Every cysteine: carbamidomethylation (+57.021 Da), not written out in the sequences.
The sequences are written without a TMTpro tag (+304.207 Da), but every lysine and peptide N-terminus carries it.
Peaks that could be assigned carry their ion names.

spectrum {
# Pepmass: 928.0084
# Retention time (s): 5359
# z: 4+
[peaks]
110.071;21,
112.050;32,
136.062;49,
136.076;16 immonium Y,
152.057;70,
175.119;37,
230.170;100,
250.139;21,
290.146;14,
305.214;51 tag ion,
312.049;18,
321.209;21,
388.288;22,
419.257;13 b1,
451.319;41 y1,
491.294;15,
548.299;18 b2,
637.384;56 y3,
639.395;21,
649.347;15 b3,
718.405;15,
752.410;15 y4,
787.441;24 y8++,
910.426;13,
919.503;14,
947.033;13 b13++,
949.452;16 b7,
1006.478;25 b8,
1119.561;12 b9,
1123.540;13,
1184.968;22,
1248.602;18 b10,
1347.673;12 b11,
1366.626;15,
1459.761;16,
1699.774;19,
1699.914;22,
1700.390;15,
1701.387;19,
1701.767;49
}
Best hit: NETGGGEGIEVLKNEPYEKDGEK (confidence 0.99)
Mods: only the fixed ones
Molecular formula: C137[13C]28H266N32[15N]8O54
Calculated mass: 3708.0000 Da
Mass error: +1.2 ppm
Explained intensity: 34%
Cleavages seen: 13 of 22
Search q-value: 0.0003
Protein: Phosphatidylinositol transfer protein beta isoform (PITPNB, P48739)
Taxon: Homo sapiens
Residues whose order the peaks leave open: G4-E7, L12-K13, N14-E15, P16-K19, G21-E22

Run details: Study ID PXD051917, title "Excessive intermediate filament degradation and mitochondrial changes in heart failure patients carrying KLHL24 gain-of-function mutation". The sample was sourced from Homo sapiens. Protein cleavage by trypsin. Recorded with HCD fragmentation (instrument: Orbitrap Exploris 480).